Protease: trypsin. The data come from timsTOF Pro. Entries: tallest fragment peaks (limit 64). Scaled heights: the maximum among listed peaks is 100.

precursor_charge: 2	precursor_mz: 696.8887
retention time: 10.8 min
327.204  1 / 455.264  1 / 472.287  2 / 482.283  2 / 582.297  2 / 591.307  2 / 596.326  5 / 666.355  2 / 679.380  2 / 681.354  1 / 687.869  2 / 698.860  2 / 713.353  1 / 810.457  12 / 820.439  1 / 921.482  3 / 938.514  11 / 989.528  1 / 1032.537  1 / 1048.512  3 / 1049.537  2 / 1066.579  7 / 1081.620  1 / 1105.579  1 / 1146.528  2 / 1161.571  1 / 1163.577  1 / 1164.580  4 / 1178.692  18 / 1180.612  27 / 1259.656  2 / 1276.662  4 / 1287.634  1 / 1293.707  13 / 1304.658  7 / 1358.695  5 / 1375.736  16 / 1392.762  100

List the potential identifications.
VLNQQLTNH[Carbamidomethyl]IR (confidence 0.90)

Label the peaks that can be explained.
y3 482.283, y4 596.326, y6 810.457, y7 938.514, y8 1066.579, y9 1180.612, y10 1293.707, b3 327.204, b4 455.264, b9 1105.579, y7-NH3 921.482, y8-NH3 1049.537, y9-NH3 1163.577, y9-NH3 2+ 582.297, y10-NH3 1276.662, b6-NH3 679.380

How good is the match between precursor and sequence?
Taking 696.8889 as the calculated m/z, the error equals -0.4 ppm.

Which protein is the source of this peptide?
Dynamin-1 (Dnm1, P39053), residues 280 to 290; the same sequence is also encoded elsewhere (other genes: 1).

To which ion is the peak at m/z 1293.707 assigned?
m/z: 1293.707 | Ion: y10 | Description: the last 10 residues (LNQQLTNHIR), charge 1+

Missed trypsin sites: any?
Missed cleavages: none.